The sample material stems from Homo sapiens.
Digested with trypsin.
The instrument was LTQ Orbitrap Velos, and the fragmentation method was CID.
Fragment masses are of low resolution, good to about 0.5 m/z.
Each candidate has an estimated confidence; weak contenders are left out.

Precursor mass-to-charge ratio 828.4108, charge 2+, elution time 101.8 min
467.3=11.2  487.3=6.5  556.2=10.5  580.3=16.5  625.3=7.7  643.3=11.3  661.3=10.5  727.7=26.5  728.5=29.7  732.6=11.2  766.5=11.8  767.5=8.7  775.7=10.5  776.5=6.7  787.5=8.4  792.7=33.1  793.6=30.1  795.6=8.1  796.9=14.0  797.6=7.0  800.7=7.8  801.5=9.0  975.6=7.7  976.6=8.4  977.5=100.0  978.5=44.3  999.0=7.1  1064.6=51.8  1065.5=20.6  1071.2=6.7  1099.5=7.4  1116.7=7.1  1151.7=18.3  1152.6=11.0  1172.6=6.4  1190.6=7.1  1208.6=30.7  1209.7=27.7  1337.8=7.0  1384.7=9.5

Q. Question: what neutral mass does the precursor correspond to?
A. By the relation M = (m/z − 1.00728) × 2, M is 1654.807 Da.

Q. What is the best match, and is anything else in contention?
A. SSGSEGSSPNWLQALK[+8.0142] [99%]

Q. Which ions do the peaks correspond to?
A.
mz,ion
977.5,y(8)
1064.6,y(9)
978.5,y(8) iso1
1208.6,y(11)
1209.7,y(11) iso1
1065.5,y(9) iso1
1151.7,y(10)
580.3,y(5)
766.5,y(6)
467.3,y(4)
732.6,y(14)-H2O 2+
1152.6,y(10) iso1
661.3,b(8)-H2O
1190.6,y(11)-H2O
1337.8,y(12)
487.3,b(6)-H2O
1172.6,b(12)-NH3

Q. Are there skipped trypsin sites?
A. Count: 0.

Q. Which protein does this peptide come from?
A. 182 kDa tankyrase-1-binding protein (TNKS1BP1, Q9C0C2), residues 1708 to 1723.